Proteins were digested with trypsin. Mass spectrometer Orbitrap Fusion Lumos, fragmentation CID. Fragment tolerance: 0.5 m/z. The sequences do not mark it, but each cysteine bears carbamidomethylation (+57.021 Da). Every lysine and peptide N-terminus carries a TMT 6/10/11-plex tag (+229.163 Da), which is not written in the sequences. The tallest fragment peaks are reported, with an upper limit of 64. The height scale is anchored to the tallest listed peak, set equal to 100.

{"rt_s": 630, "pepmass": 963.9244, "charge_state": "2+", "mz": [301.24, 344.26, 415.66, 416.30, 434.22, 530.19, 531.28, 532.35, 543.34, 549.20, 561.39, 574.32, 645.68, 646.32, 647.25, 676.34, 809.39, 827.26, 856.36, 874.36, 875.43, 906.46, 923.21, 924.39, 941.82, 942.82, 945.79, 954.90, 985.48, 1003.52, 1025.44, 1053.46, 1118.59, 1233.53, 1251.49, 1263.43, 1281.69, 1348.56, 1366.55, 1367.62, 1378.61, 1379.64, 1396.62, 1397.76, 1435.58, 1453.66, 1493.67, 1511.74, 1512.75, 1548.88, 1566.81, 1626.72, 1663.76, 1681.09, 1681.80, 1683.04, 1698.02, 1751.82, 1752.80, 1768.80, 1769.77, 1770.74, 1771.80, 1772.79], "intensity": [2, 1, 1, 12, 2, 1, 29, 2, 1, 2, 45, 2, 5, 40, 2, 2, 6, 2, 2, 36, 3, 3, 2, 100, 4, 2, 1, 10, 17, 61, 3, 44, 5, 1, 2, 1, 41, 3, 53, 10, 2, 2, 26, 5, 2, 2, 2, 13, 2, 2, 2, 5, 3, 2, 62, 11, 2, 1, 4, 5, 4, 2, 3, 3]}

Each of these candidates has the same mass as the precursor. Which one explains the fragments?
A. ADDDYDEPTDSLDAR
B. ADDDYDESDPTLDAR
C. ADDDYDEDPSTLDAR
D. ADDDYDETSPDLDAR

A, peptide ADDDYDEPTDSLDAR.

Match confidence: firm, 99%
Assignments: 561.39: y5; 676.34: y6; 874.36: y8; 1003.52: y9; 1118.59: y10; 1281.69: y11; 1396.62: y12; 1511.74: y13; 1626.72: y14; 301.24: b1; 416.30: b2; 531.28: b3; 646.32: b4; 809.39: b5; 924.39: b6; 1053.46: b7; 1251.49: b9; 1366.55: b10; 1453.66: b11; 1566.81: b12; 1681.80: b13; 1752.80: b14; 985.48: y9-H2O; 1378.61: y12-H2O; 1493.67: y13-H2O; 906.46: b6-H2O; 1233.53: b9-H2O; 1348.56: b10-H2O; 1435.58: b11-H2O; 1663.76: b13-H2O; 1025.44: a7; 954.90: p-H2O++; 532.35: b3 iso1; 647.25: b4 iso1; 875.43: y8 iso1; 1367.62: b10 iso1; 1397.76: y12 iso1; 1512.75: y13 iso1